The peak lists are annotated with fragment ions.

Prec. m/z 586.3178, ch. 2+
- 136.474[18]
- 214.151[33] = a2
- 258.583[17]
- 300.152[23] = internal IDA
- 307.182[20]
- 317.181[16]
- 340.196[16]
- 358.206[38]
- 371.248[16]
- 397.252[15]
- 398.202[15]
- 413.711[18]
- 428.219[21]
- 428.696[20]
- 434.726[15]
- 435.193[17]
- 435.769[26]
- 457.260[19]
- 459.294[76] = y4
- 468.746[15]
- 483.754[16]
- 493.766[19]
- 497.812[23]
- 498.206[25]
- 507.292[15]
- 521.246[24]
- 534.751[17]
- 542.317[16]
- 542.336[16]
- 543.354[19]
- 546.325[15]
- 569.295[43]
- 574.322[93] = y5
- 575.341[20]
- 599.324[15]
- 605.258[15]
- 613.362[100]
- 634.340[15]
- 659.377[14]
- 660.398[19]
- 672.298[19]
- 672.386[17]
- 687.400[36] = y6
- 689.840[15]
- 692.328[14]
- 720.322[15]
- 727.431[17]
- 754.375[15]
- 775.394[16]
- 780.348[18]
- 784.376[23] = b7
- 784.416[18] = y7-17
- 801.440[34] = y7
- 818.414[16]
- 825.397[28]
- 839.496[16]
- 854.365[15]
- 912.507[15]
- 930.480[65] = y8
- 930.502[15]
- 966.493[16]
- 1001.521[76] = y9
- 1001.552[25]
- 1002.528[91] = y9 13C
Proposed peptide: (cam)-LAENIDAQLK (0.90)
Formula: C50H86N14O18 | Calculated mass: 1170.6245 Da | Mass error: -2.9 ppm | Intensity explained: 35% | Precursor neutral mass: 1170.621 Da

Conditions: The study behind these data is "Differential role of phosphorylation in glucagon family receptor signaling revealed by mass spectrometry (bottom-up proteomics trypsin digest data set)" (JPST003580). This sample is of Homo sapiens origin. The sample: strain: FreeStyle 293-F; material: cells; treatment: biotinylated GCGR agonist; dose: 1 µM; time: 10 min. Digestion protease: trypsin.